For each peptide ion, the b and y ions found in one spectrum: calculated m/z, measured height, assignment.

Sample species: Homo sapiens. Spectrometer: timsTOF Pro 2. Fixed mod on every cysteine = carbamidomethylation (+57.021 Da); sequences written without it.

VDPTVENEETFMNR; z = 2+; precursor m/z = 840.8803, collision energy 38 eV
289.1619=100.0 y2+
413.2031=51.0 b4+
420.2024=29.9 y3+
512.2715=87.1 b5+
567.2708=99.3 y4+
641.3141=69.4 b6+
668.3185=7.5 y5+
755.3570=34.7 b7+
797.3610=49.7 y6+
884.3996=38.8 b8+
926.4036=44.2 y7+
1040.4465=77.5 y8+
1114.4899=29.9 b10+
1169.4891=35.4 y9+
1268.5576=41.5 y10+
1369.6052=17.0 y11+
1466.6581=25.2 y12+

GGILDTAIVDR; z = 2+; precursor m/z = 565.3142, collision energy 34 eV
290.1459=43.2 y2+
502.2984=36.1 y4+
573.3355=51.0 y5+
674.3832=47.1 y6+
789.4101=100.0 y7+
902.4942=63.9 y8+

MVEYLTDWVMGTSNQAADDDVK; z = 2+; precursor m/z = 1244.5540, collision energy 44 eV
360.1588=91.8 b3+
361.2082=90.4 y3+
476.2351=100.0 y4+
523.2221=87.7 b4+
591.2620=39.7 y5+
636.3062=87.7 b5+
662.2991=76.7 y6+
733.3363=24.7 y7+
737.3538=61.6 b6+
852.3808=71.2 b7+
1038.4601=13.7 b8+
1062.4698=31.5 y10+
1137.5286=74.0 b9+
1163.5175=79.4 y11+
1220.5389=41.1 y12+
1268.5690=35.6 b10+
1325.5905=35.6 b11+
1351.5795=41.1 y13+
1450.6478=30.1 y14+
1513.6702=45.2 b13+

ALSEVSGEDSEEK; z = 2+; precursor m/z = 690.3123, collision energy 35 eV
405.1980=38.2 y3+
492.2300=48.9 y4+
500.2715=42.7 b5+
587.3035=33.6 b6+
793.3210=35.1 y7+
880.3530=100.0 y8+
979.4214=45.0 y9+
1108.4641=50.4 y10+
1195.4961=9.2 y11+